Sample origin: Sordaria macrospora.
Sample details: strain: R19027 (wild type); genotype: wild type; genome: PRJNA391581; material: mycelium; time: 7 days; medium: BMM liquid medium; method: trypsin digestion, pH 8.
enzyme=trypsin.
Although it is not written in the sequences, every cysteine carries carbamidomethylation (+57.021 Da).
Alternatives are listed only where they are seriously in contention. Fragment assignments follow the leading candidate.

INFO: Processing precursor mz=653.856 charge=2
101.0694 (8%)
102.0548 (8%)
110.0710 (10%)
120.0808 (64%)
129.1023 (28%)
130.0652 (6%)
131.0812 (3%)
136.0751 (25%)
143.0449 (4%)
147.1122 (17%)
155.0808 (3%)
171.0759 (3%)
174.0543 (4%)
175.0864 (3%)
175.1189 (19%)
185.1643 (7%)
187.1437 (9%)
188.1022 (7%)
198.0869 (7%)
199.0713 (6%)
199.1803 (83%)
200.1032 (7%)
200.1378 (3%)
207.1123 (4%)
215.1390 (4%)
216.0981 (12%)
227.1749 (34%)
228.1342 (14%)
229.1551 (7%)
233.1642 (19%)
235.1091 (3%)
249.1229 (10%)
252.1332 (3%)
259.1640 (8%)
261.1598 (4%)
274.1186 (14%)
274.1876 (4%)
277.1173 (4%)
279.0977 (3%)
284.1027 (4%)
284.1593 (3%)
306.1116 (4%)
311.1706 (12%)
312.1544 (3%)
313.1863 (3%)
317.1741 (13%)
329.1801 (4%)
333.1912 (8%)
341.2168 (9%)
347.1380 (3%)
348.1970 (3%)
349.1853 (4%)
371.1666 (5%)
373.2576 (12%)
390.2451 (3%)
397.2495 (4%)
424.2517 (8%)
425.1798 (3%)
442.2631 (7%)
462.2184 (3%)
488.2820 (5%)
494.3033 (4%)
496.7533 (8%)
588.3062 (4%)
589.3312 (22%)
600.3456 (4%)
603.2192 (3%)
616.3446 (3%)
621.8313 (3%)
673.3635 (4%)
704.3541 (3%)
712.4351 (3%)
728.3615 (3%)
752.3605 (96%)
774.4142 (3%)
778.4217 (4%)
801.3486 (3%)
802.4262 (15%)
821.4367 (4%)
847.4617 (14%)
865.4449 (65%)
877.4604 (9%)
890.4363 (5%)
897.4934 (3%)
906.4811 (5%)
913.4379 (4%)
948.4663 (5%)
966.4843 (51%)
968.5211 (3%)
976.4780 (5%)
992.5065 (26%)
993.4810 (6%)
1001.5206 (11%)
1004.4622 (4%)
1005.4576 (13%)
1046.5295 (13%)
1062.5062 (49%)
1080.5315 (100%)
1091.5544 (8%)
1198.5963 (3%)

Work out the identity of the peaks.
175.1189 [y1 +R], 274.1876 [y2 +V], 373.2576 [y3 +V], 488.2820 [y4 +D], 589.3312 [y5 +T], 752.3605 [y6 +M[Dioxidation]], 865.4449 [y7 +I], 966.4843 [y8 +T], 1080.5315 [y9 +N], 227.1749 [b2 +LL], 341.2168 [b3 +N], 442.2631 [b4 +T], 588.3062 [y10-H2O++], 424.2517 [b4-H2O], 199.1803 [a2], 187.1437 [TI-CO internal], 188.1022 [NT-CO internal], 198.0869 [NT-H2O internal], 200.1378 [LN-CO internal], 215.1390 [TI internal], 216.0981 [NT internal], 228.1342 [LN internal], 311.1706 [LNT-H2O internal], 329.1801 [LNT internal]

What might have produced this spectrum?
LLNTIM[Dioxidation]TDVVR (confidence 90%)